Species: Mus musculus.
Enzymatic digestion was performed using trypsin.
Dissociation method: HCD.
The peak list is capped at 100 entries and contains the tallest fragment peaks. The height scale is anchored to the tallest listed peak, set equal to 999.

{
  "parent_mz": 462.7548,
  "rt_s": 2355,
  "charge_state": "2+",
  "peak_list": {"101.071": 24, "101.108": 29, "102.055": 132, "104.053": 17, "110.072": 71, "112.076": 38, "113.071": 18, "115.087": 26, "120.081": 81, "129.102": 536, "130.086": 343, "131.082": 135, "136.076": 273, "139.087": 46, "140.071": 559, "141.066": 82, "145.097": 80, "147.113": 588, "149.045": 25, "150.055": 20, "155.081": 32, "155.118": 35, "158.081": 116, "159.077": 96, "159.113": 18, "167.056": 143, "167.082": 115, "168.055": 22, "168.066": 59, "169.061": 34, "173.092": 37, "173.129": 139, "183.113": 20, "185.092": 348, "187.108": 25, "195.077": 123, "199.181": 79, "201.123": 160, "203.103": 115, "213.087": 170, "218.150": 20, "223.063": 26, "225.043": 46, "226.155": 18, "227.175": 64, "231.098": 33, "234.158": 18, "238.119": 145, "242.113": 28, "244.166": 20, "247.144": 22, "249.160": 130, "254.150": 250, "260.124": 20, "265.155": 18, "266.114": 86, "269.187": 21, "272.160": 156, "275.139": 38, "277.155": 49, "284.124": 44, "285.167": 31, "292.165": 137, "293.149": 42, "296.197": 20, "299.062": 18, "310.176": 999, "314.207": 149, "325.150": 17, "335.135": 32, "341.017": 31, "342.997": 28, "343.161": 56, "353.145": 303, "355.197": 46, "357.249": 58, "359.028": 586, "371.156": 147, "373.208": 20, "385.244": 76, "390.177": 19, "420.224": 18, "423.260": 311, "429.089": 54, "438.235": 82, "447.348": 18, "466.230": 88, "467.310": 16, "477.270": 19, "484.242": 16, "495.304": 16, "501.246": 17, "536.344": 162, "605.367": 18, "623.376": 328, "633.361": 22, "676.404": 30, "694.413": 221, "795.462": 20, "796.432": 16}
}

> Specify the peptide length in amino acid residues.
The peptide has 8 residues.

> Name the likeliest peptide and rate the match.
ETASLIYK, confident, 99%

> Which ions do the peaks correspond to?
147.113 (y1) | 310.176 (y2) | 423.260 (y3) | 536.344 (y4) | 623.376 (y5) | 694.413 (y6) | 795.462 (y7) | 231.098 (b2) | 129.102 (y1-H2O) | 130.086 (y1-NH3) | 292.165 (y2-H2O) | 293.149 (y2-NH3) | 605.367 (y5-H2O) | 676.404 (y6-H2O) | 213.087 (b2-H2O) | 284.124 (b3-H2O) | 371.156 (b4-H2O) | 484.242 (b5-H2O) | 102.055 (a1) | 203.103 (a2) | 242.113 (int TAS-H2O) | 254.150 (int ASL-H2O) | 260.124 (int TAS) | 272.160 (int ASL) | 296.197 (int SLI-H2O) | 314.207 (int SLI) | 373.208 (int TASL) | 385.244 (int ASLI) | 477.270 (int SLIY) | 101.108 (immonium K) | 136.076 (immonium Y)

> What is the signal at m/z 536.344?
Peak at m/z 536.344, assigned y4: the last 4 residues (LIYK), charge 1+.

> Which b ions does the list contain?
b2.

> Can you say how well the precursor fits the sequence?
The error is -1.5 ppm relative to the theoretical m/z of 462.7555.

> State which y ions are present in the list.
y1, y2, y3, y4, y5, y6 and y7.